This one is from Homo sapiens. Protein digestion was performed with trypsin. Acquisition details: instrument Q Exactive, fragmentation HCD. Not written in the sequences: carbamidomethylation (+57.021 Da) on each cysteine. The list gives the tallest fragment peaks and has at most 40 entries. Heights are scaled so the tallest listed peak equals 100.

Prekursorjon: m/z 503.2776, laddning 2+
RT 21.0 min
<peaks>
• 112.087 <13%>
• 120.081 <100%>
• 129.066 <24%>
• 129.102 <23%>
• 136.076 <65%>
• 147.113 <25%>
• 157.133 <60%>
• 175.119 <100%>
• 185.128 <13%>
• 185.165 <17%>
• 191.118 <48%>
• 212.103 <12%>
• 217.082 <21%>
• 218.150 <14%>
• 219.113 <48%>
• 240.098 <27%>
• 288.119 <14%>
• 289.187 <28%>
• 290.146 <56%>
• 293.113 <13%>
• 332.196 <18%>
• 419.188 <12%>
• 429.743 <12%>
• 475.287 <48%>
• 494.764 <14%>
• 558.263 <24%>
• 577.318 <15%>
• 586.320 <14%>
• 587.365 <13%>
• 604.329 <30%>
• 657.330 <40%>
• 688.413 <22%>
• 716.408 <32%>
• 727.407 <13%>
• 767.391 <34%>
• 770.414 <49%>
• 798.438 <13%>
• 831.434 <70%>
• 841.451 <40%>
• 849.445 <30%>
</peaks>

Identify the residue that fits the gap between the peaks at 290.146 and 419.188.
The residue matching the gap of 129.042 is glutamate (E), residue mass 129.043.

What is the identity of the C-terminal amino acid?
It is arginine (R).

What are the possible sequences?
FALVREDR
Reliability: 99%
Close rivals: -

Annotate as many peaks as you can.
175.119 [y(1)], 290.146 [y(2)], 419.188 [y(3)], 429.743 [y(7)^2+], 219.113 [b(2)], 332.196 [b(3)], 587.365 [b(5)], 716.408 [b(6)], 831.434 [b(7)], 558.263 [y(4)-NH3], 657.330 [y(5)-NH3], 770.414 [y(6)-NH3], 841.451 [y(7)-NH3], 191.118 [a(2)], 688.413 [a(6)], 494.764 [prec-NH3^2+], 157.133 [internal AL-CO], 185.128 [internal AL], 112.087 [imm R-NH3], 120.081 [imm F]

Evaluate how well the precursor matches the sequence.
The mass error is +0.3 ppm, as the calculated m/z is 503.2774.

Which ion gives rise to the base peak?
Assignment for m/z 175.119: y(1), i.e. the last residue (R), charge 1+.

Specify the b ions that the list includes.
b2, b3, b5, b6 and b7.